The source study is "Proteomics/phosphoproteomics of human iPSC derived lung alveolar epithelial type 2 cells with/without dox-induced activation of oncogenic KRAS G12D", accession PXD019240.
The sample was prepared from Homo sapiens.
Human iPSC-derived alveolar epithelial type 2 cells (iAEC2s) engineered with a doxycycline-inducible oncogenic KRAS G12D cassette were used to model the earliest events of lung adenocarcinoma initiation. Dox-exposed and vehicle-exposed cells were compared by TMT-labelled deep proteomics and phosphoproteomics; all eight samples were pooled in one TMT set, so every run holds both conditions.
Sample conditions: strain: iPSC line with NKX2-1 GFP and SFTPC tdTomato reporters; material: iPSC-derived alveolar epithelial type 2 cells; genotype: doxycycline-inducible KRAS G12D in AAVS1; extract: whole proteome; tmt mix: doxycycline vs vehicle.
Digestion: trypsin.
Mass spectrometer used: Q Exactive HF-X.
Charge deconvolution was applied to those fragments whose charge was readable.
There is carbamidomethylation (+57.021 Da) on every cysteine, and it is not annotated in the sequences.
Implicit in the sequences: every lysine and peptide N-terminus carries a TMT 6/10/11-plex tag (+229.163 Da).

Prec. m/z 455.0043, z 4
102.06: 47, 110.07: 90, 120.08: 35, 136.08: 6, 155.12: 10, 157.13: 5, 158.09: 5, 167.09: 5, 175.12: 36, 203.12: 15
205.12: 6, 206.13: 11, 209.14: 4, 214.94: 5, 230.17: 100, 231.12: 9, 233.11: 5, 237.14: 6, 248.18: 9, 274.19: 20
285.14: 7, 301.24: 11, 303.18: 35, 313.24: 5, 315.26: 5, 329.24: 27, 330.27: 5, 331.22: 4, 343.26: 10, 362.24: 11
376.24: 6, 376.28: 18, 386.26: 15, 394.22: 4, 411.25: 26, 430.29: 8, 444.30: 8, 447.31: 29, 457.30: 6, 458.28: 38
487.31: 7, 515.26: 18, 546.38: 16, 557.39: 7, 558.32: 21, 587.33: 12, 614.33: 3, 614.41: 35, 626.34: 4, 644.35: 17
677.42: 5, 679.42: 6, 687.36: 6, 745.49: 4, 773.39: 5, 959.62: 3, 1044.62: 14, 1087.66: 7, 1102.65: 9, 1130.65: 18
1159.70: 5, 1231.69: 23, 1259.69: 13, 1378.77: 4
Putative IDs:
1. VEEGEKEFHVR, almost certain, 99%
Chemical formula: C75[13C]8H131N19[15N]2O24
Theoretical neutral mass: 1815.9885 Da
Mass error: -0.2 ppm
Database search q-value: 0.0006
Peak annotations: E immonium (102.06) | H immonium (110.07) | F immonium (120.08) | y1-NH3+ (158.09) | y1+ (175.12) | y3++ (206.13) | internal HV-CO (209.14) | whole tag (230.17) | internal HV (237.14) | y2+ (274.19) | internal FH (285.14) | a1+ (301.24) | b1+ (329.24) | y3-NH3+ (394.22) | y3+ (411.25) | a2+ (430.29) | b2+ (458.28) | internal EK (487.31) | y4+ (558.32) | b3+ (587.33) | b4-H2O+ (626.34) | b4+ (644.35) | y5+ (687.36) | b5+ (773.39) | y6+ (1044.62) | a6+ (1102.65) | b6+ (1130.65) | a7+ (1231.69) | b7+ (1259.69)